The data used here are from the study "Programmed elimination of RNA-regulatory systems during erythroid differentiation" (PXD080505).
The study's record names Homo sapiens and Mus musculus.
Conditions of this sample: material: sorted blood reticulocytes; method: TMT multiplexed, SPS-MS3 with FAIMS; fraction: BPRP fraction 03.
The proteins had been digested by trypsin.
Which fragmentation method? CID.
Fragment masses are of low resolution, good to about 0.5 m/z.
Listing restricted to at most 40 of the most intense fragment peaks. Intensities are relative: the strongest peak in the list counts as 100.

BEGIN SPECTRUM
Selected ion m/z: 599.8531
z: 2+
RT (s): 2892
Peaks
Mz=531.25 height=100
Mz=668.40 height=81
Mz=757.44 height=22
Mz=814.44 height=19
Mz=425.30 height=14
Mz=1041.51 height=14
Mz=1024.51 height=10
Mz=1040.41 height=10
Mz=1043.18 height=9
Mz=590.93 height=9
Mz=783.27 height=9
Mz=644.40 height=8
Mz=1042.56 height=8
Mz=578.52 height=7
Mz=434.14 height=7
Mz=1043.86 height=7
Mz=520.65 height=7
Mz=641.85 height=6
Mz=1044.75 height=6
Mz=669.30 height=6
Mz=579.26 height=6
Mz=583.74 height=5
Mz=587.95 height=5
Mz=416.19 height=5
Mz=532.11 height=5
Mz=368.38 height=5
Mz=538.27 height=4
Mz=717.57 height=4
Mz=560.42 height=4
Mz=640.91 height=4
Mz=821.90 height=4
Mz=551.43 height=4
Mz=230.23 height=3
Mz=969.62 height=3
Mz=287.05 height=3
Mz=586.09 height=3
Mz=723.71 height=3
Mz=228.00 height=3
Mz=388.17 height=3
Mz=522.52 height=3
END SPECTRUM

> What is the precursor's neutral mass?
By the relation M = (m/z − 1.00728) × 2, M is 1197.692 Da.

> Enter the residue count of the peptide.
Number of residues: 9.

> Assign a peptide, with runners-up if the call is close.
(+229.16)-GEDILGPLR (prob. 0.99)

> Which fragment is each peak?
- 668.40: y6
- 783.27: y7
- 287.05: b1
- 416.19: b2
- 531.25: b3
- 644.40: b4
- 757.44: b5
- 814.44: b6
- 1024.51: b8
- 425.30: y4-NH3
- 538.27: y5-NH3
- 388.17: a2
- 590.93: parent-H2O 2+
- 532.11: b3 isotope
- 669.30: y6 isotope

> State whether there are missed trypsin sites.
It has none.